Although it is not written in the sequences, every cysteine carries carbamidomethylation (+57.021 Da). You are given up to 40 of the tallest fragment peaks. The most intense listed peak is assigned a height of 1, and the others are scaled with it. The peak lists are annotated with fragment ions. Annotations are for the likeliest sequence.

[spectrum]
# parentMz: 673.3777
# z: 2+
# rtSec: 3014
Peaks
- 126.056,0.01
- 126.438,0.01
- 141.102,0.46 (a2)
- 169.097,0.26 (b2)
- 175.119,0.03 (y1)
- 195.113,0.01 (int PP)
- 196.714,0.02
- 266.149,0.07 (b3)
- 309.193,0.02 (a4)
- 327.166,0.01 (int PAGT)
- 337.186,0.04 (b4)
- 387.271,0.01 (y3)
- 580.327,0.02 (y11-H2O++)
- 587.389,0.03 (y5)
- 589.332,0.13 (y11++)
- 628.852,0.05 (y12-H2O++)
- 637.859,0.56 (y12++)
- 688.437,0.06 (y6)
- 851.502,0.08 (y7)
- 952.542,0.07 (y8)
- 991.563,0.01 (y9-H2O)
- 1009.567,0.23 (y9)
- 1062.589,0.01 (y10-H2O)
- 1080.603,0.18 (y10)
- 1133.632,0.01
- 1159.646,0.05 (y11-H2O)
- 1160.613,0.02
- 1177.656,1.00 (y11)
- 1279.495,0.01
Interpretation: APPAGTYTSIVLR
Probability correct: 99%
Lower-ranked matches: n/a
PTMs: none; Molecular formula: C61H100N16O18; Monoisotopic mass: 1344.7402 Da; Precursor error: +0.5 ppm; Cleavages seen: 10 of 12; Species: Sordaria macrospora; Neutral mass: 1344.741 Da

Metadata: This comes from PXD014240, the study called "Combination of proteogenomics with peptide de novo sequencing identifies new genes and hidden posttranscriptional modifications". The sample was sourced from Sordaria macrospora. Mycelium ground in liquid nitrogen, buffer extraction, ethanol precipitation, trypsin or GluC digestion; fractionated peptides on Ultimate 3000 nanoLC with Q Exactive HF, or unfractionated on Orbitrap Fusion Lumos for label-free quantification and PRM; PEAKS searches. Conditions of this sample: strain: R19027 (wild type); genotype: wild type; genome: PRJNA391581; material: mycelium; time: 7 days; medium: BMM liquid medium; method: trypsin digestion, pH 8. Proteolysis: trypsin.